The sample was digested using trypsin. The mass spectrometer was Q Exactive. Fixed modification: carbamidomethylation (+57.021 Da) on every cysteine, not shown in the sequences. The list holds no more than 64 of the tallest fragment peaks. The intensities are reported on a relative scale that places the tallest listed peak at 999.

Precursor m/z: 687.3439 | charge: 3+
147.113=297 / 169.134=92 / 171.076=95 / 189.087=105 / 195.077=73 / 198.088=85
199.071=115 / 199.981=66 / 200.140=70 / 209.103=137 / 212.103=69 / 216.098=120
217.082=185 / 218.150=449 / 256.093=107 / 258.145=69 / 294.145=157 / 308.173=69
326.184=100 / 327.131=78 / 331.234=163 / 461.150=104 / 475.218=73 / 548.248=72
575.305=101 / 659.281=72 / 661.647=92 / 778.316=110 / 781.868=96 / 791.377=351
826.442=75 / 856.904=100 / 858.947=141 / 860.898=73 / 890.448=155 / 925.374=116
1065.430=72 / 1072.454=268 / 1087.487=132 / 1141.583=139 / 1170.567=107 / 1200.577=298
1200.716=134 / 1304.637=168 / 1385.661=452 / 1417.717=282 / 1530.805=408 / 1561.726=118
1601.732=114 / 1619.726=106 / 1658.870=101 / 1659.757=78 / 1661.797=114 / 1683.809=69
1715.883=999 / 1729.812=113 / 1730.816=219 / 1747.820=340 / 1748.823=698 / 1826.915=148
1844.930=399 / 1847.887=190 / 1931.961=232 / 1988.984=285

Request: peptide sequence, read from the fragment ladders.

With m/z 687.3439 and charge 3+, the precursor has a neutral mass of 2059.010 Da.

The y ions, taken from the C-terminus, build up from water plus a proton (19.018):
y1 147.113: +128.095 = K
y2 218.150: +71.037 = A
y3 331.234: +113.084 = L/I
y5 575.305: +244.071 = a mass that would fit D + E, or M(+15.99) + P
y7 791.377: +216.072 = a mass that would fit D + T, or E + S
y8 890.448: +99.071 = V
y? 1304.637: +414.189 = an open gap
y? 1417.717: +113.080 = L/I
y? 1530.805: +113.088 = L/I
y? 1658.870: +128.065 = Q
y? 1715.883: +57.013 = G
y? 1844.930: +129.047 = E
y? 1931.961: +87.031 = S
y? 1988.984: +57.023 = G
Between the last y ion and the whole peptide (MH+): 71.03 = A

So far the sequence reads AGSEGQLL[gap 414.189]V[gap 216.072][gap 244.071]LAK, with masses in place of the unread parts. L is written for L/I.

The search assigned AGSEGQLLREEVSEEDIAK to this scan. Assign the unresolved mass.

Gap 414.189 -> REE (414.186)
Gap 216.072 -> SE (216.075)
Gap 244.071 -> ED (244.070)
The peptide's calculated mass is 2059.007 Da.

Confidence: very high, 99%
Annotated peaks: 1715.88 = y15 | 218.15 = y2 | 1530.81 = y13 | 1844.93 = y16 | 791.38 = y7 | 147.11 = y1 | 1988.98 = y18 | 1417.72 = y12 | 1931.96 = y17 | 217.08 = internal-SE | 1304.64 = y11 | 331.23 = y3 | 890.45 = y8 | 1826.92 = y16-H2O | 216.10 = b3 | 199.07 = internal-SE-H2O | 189.09 = internal-SE-CO | 461.15 = internal-SEED | 1658.87 = y14 | 575.31 = y5 | 198.09 = b3-H2O | 327.13 = b4-H2O | 200.14 = y2-H2O